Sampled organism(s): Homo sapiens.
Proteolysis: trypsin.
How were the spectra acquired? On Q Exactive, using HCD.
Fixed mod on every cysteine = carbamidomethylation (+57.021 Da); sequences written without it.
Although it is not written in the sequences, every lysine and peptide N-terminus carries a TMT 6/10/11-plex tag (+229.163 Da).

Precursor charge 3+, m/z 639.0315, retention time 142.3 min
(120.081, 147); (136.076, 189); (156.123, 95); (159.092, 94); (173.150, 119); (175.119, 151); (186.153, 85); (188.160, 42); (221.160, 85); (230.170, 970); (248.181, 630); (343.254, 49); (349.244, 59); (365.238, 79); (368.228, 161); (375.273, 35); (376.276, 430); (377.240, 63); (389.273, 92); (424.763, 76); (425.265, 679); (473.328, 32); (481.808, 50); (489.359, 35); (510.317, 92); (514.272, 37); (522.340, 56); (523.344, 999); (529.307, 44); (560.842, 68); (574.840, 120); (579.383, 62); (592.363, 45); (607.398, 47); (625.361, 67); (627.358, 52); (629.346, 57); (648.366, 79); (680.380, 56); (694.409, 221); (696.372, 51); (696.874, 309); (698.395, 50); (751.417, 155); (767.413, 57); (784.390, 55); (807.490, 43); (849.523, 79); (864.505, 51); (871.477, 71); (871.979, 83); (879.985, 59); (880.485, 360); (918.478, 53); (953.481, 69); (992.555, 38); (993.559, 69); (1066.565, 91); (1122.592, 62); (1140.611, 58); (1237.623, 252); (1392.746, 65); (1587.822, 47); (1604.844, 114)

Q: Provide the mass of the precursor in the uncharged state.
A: Applying (m/z − 1.00728) × 3 yields 1914.073 Da.

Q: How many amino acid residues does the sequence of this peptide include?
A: Residues: 10.

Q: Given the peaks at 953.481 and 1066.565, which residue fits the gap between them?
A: The difference is 113.084, which corresponds to leucine or isoleucine (L/I), residue mass 113.084.

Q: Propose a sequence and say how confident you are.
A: FKDLGEEN[Deamidated]FK (almost certain, 99%)

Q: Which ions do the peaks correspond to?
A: 120.08 Imm-F, 230.17 intact tag, 349.24 a1, 376.28 y1, 377.24 b1, 425.27 b3 2+, 481.81 b4 2+, 510.32 b5 2+, 523.34 y2, 574.84 b6 2+, 696.87 b8 2+, 767.41 y4, 849.52 b3, 953.48 y6, 1066.57 y7, 1392.75 b8

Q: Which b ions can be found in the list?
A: b1, b3, b4, b5, b6 and b8.